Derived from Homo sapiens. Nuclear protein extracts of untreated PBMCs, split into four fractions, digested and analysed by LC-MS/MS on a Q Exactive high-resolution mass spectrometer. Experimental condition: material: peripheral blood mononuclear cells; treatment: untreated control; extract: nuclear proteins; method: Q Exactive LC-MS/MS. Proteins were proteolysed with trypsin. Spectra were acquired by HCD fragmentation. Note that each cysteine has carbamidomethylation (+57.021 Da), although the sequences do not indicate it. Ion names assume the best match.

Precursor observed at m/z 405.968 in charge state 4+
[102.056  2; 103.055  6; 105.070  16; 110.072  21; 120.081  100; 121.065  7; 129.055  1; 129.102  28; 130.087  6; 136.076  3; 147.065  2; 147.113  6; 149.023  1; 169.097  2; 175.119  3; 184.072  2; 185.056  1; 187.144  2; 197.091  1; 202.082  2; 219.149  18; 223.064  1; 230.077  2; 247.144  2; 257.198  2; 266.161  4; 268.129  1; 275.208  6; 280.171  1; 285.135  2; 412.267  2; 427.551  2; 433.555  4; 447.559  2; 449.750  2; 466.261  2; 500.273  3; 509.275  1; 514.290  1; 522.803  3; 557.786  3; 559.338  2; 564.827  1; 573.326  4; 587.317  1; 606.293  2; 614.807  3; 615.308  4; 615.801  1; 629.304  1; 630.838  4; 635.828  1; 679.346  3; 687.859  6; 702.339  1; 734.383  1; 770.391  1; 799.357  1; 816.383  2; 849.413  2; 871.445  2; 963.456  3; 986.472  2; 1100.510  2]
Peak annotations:
147.113 → y1
275.208 → y2
412.267 → y3
559.338 → y4
280.171 → y4²⁺
466.261 → y7²⁺
522.803 → y8²⁺
573.326 → y9²⁺
630.838 → y10²⁺
687.859 → y11²⁺
247.144 → b2
129.102 → y1-H2O
130.087 → y1-NH3
257.198 → y2-H2O
514.290 → y8-NH3²⁺
679.346 → y11-NH3²⁺
219.149 → a2
202.082 → ND-CO internal
230.077 → ND internal
266.161 → HK internal
285.135 → FH internal
102.056 → immonium E
110.072 → immonium H
120.081 → immonium F
Proposed sequence: FVNDTLRSEFHKK
How sure: 99%
Molecular formula: C73H113N21O21; Calculated monoisotopic mass: 1619.8420 Da; Taxon: Homo sapiens; Precursor neutral mass: 1619.843 Da; Order taken from the database: F1-V2, R7-E9